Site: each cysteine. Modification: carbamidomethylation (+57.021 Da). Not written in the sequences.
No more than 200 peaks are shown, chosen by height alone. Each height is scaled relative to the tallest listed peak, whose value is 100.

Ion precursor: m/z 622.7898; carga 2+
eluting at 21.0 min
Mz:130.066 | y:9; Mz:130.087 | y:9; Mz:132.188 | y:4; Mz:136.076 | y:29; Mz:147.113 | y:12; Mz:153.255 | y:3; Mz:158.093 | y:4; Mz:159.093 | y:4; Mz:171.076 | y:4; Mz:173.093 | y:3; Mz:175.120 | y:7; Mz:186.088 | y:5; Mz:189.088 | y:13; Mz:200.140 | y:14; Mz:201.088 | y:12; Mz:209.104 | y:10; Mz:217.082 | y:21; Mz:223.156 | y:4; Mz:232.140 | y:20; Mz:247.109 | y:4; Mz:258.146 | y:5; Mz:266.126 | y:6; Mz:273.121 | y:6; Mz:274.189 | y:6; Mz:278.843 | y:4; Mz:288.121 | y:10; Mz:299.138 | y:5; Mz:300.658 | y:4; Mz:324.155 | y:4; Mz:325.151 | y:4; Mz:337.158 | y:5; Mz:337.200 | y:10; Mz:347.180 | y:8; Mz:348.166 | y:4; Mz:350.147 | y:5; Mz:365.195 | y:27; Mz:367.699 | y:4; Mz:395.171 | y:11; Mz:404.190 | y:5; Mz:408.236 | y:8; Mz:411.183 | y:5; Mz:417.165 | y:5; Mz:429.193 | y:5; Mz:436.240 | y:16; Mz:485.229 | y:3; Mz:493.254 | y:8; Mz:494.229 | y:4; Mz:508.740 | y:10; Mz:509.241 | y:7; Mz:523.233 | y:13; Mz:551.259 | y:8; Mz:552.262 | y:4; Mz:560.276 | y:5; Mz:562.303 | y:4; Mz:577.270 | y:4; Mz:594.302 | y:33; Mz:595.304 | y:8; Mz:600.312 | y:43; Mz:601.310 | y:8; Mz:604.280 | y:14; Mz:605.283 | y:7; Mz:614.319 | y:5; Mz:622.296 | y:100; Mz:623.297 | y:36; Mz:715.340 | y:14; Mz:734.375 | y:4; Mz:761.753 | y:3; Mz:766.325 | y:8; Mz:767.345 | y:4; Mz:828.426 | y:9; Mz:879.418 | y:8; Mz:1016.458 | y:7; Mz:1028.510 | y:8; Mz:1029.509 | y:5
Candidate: SEAELDPVGN(+0.98)GR, probability 0.90
Calculated mass: 1243.5681 Da
Error: -2.4 ppm
Matched intensity: 23%
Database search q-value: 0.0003
Neutral mass: 1243.565 Da
Order not fixed by the main ion series: S1-E2, P7-V8, G9-N10
Identified fragments: y6 = 600.31, b2 = 217.08, y2 = 232.14, y7 = 715.34, a2 = 189.09, b3 = 288.12, y8 = 828.43, y6 iso1 = 601.31, y10 = 1028.51, y1 = 175.12, y4 = 404.19, b4 = 417.17, y10 iso1 = 1029.51, y6++ = 300.66, y1-NH3 = 158.09

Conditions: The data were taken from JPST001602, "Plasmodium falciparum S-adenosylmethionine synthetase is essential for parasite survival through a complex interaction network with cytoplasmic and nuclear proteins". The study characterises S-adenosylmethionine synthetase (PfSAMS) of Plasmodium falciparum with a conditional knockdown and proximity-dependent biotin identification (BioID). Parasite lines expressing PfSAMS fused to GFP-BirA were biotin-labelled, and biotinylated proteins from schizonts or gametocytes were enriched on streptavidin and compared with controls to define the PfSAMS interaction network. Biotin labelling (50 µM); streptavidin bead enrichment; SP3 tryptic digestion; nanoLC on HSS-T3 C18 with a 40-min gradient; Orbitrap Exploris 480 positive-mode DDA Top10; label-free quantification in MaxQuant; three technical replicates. The sample: organism: Plasmodium falciparum; strain: NF54; extract: streptavidin pull-down of biotinylated proteins; method: nanoLC-MS/MS Orbitrap Exploris 480 DDA positive mode. Digestion was done with trypsin. Fragmented using HCD.